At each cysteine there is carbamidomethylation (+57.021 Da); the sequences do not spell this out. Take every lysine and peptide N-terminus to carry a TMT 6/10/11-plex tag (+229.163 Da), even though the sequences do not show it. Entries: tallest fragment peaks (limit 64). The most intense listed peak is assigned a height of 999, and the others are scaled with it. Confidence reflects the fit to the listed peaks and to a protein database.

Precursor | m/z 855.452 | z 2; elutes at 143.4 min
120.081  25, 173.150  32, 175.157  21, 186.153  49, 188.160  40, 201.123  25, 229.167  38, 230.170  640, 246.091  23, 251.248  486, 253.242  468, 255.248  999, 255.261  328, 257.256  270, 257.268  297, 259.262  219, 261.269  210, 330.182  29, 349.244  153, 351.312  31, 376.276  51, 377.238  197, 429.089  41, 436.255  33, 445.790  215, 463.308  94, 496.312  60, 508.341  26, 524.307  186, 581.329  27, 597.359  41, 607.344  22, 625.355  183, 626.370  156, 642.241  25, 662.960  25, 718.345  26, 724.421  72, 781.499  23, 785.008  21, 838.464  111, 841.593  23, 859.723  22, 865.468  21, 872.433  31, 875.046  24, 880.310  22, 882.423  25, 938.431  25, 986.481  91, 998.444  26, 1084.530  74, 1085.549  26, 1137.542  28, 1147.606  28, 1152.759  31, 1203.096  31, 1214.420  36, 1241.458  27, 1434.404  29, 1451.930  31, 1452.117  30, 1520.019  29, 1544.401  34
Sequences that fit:
  FFTVNMDYSK	high
Formula: C74[13C]8H122N14[15N]2O21S
From protein: Cytochrome c oxidase subunit NDUFA4 (A0A3Q2DK13)
Organism: Cyprinodon variegatus
Fragment annotation:
120.081  25 imm. F, 173.150  32 ?, 175.157  21 ?, 186.153  49 ?, 188.160  40 ?, 201.123  25 ?, 229.167  38 ?, 230.170  640 cleaved tag, 246.091  23 ?, 251.248  486 ?, 253.242  468 ?, 255.248  999 ?, 255.261  328 ?, 257.256  270 ?, 257.268  297 ?, 259.262  219 ?, 261.269  210 ?, 330.182  29 ?, 349.244  153 a1, 351.312  31 ?, 376.276  51 y1, 377.238  197 b1, 429.089  41 ?, 436.255  33 ?, 445.790  215 ?, 463.308  94 y2, 496.312  60 a2, 508.341  26 ?, 524.307  186 b2, 581.329  27 ?, 597.359  41 a3, 607.344  22 b3-H2O, 625.355  183 b3, 626.370  156 y3, 642.241  25 ?, 662.960  25 ?, 718.345  26 ?, 724.421  72 b4, 781.499  23 ?, 785.008  21 ?, 838.464  111 b5, 841.593  23 ?, 859.723  22 ?, 865.468  21 ?, 872.433  31 y5, 875.046  24 ?, 880.310  22 ?, 882.423  25 ?, 938.431  25 ?, 986.481  91 y6, 998.444  26 ?, 1084.530  74 b7, 1085.549  26 y7, 1137.542  28 ?, 1147.606  28 ?, 1152.759  31 ?, 1203.096  31 ?, 1214.420  36 ?, 1241.458  27 ?, 1434.404  29 ?, 1451.930  31 ?, 1452.117  30 ?, 1520.019  29 ?, 1544.401  34 ?

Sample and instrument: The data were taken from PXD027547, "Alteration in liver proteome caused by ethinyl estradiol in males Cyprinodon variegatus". Sampled organism(s): Cyprinodon variegatus. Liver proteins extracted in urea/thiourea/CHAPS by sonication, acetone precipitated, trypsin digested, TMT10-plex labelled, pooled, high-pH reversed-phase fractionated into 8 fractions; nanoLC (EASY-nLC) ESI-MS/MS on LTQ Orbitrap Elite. Enzymatic digestion was performed using trypsin. Recorded on LTQ Orbitrap Elite.